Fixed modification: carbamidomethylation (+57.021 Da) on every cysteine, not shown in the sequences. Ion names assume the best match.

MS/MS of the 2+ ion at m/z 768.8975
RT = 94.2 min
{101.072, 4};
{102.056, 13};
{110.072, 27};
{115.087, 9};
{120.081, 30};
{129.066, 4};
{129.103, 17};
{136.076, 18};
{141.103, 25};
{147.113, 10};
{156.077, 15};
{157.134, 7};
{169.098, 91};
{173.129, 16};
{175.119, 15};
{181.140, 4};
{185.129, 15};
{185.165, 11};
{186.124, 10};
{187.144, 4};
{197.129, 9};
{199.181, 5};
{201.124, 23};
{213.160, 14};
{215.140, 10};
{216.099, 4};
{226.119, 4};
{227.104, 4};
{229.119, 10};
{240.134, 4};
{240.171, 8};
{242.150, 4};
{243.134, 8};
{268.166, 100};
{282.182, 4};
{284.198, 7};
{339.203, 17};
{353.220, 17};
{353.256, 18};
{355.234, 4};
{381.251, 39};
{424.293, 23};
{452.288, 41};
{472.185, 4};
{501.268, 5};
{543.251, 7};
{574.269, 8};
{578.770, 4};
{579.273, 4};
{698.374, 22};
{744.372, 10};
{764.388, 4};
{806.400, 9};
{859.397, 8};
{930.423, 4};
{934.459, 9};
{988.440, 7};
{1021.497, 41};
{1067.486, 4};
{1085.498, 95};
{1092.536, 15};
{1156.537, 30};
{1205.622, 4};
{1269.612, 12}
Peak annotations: 156.08 (y1) | 574.27 (y5) | 744.37 (y7) | 859.40 (y8) | 988.44 (y9) | 1085.50 (y10) | 543.25 (y10++) | 1156.54 (y11) | 578.77 (y11++) | 1269.61 (y12) | 169.10 (b2) | 268.17 (b3) | 381.25 (b4) | 452.29 (b5) | 1021.50 (y10-CH4SO) | 1067.49 (y10-H2O) | 1092.54 (y11-CH4SO) | 1205.62 (y12-CH4SO) | 141.10 (a2) | 240.17 (a3) | 353.26 (a4) | 424.29 (a5) | 157.13 (int. LA-CO) | 173.13 (int. SL-CO) | 185.13 (int. LA) | 185.17 (int. VL-CO) | 201.12 (int. SL) | 213.16 (int. VL) | 227.10 (int. PE) | 242.15 (int. GLA) | 282.18 (int. LAP) | 284.20 (int. AVL) | 355.23 (int. AVLA) | 102.06 (E immonium) | 110.07 (H immonium) | 579.27 (y11++ iso1)
Peptide call: PAVLAPEDGLAM(+15.99)SLH, very strong, 99%
PTMs: oxidation on M12; Formula: C67H109N17O22S; Calculated monoisotopic mass: 1535.7654 Da; Precursor error: +9.8 ppm; Intensity explained: 74%; Bonds covered: 9 of 14; From protein: High affinity nerve growth factor receptor (NTRK1, P04629); Measured neutral mass: 1535.780 Da

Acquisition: Source organism: Homo sapiens. Recorded for this sample: strain: SH-SY5Y; material: cells; genotype: tetracycline-inducible TrkA expression, induced; treatment: NGF, unstimulated control (SILAC mix); method: Q Exactive, triple SILAC labelling; extract: TrkA interactome pull-down; silac time points: 0, 5, 10 min. Spectra were acquired by HCD fragmentation.